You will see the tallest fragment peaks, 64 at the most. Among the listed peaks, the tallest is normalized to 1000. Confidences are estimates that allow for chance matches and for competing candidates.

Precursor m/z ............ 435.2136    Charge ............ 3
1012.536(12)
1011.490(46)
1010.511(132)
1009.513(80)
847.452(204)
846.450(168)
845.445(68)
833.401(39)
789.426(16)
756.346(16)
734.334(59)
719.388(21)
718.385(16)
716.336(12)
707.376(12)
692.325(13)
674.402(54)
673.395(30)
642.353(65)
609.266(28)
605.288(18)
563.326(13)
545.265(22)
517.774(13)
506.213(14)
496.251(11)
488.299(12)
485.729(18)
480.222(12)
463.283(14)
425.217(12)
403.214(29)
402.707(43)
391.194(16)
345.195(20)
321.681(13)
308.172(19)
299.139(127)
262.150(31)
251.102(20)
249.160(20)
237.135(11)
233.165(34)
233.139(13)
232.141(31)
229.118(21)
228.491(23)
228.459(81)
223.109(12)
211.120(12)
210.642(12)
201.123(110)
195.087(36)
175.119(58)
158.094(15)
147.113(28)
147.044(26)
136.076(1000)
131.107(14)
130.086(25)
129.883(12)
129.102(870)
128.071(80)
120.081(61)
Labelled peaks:
175.119 → y1 +R
262.150 → y2 +S
391.194 → y3 +E
506.213 → y4 +D
605.288 → y5 +V
734.334 → y6 +E
833.401 → y7 +V
485.729 → y8 2+ +H
158.094 → y1-NH3
249.160 → a2
308.172 → internal LGH
136.076 → imm(Y)
Candidate: YLGHVEVDESR - 99%
Modifications: none; Monoisotopic mass: 1302.6204 Da; Explained intensity: 31%; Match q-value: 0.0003; Protein: Protein numb homolog (NUMB, P49757); Protein positions: 43-53; Observed mass: 1302.619 Da; Order taken from the database: Y1-G3

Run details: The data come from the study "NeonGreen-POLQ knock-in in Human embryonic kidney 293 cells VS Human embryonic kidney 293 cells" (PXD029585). The sample was taken from Homo sapiens. Recorded for this sample: strain: HEK-293T; material: nuclear extract; extract: mNeonGreen-Trap immunoprecipitation. Proteolytic enzyme: trypsin. Data were collected with HCD fragmentation on Orbitrap Exploris 480.